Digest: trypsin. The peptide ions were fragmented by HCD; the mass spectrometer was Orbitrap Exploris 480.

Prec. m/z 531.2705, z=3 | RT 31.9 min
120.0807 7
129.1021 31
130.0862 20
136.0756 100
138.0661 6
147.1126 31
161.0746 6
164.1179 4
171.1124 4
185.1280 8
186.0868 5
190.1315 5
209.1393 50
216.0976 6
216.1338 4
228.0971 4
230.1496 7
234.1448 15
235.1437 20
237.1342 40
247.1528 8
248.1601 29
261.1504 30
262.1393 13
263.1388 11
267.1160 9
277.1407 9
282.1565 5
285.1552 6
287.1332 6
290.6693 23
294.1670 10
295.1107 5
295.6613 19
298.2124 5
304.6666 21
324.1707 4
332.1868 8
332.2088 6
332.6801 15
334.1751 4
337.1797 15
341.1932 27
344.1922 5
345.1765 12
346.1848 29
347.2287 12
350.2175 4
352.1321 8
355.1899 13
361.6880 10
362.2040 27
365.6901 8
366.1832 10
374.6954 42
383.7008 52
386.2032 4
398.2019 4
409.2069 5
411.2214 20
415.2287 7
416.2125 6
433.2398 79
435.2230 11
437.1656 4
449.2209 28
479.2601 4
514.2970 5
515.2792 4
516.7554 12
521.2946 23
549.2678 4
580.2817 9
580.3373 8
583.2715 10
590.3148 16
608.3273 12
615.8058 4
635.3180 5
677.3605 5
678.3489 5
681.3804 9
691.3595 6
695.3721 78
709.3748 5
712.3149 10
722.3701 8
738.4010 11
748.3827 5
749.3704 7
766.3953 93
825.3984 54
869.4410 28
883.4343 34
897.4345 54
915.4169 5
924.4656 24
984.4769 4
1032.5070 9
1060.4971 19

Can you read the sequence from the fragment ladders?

The precursor at m/z 531.2705, charge 3+, has a neutral mass of 1590.790 Da.

y-ion ladder, read starting at the C-terminus, from H2O plus a proton (19.018):
y1 147.1126: +128.0948 = K
y2 248.1601: +101.0475 = T
y3 362.2040: +114.0439 = N
y4 433.2398: +71.0358 = A
y6 695.3721: +262.1323 = a gap (could be V + Y, in either order)
y8 883.4343: +188.0622 = a gap (could be G + M, or S + T, in either order)
y9 984.4769: +101.0426 = T
Step from the last y ion to MH+: 607.32 = a gap that this step does not resolve

b ions in order from the N-terminus, measured from a proton (1.007):
b2 294.1670: +293.1597 = a gap (could be H + R, in either order)
b4 521.2946: +227.1276 = a gap (could be A + R, or L/I + N, or Q + V, in either order)
b5 608.3273: +87.0327 = S
b6 709.3748: +101.0475 = T
b7 766.3953: +57.0205 = G
b8 897.4345: +131.0392 = M
b9 1060.4971: +163.0626 = Y

The complement of y 433.2398 lies 99.07 from b 1060.4971: V

That gives <293.1597><227.1276>STGMYVANTK; these steps do not settle the rest.

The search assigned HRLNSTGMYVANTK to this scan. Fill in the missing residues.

- HR: calculated 293.160, observed 293.1597
- LN: calculated 227.127, observed 227.1276
The peptide's calculated mass is 1590.794 Da.

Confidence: 99%
What each peak is:
136.08,imm(Y)
766.40,b7
433.24,y4
695.37,y6
897.43,b8
383.70,b7^2+
374.70,b7-18^2+
883.43,y8
147.11,y1
129.10,y1-18
261.15,b4^2+
248.16,y2
346.18,b6-18^2+
869.44,a8
449.22,b8^2+
362.20,y3
521.29,b4
304.67,b5^2+
130.09,y1-17
235.14,internal YV-28
295.66,b5-18^2+
1060.50,b9
590.31,b5-18
355.19,b6^2+
608.33,b5
345.18,y3-17
263.14,internal YV
738.40,a7
294.17,b2
277.14,b2-17
681.38,a6
1032.51,a9
580.28,b10^2+
267.12,internal MY-28
352.13,internal GMY
230.15,y2-18
749.37,b7-17
415.23,y4-18
216.10,internal NT
691.36,b6-18
416.21,y4-17
285.16,internal VAN
287.13,internal ANT
514.30,y5-18
295.11,internal MY
677.36,y6-18
344.19,y3-18
186.09,internal AN
709.37,b6
748.38,b7-18
678.35,y6-17
386.20,internal VANT
334.18,internal YVA
984.48,y9
615.81,b11^2+
171.11,internal VA
515.28,y5-17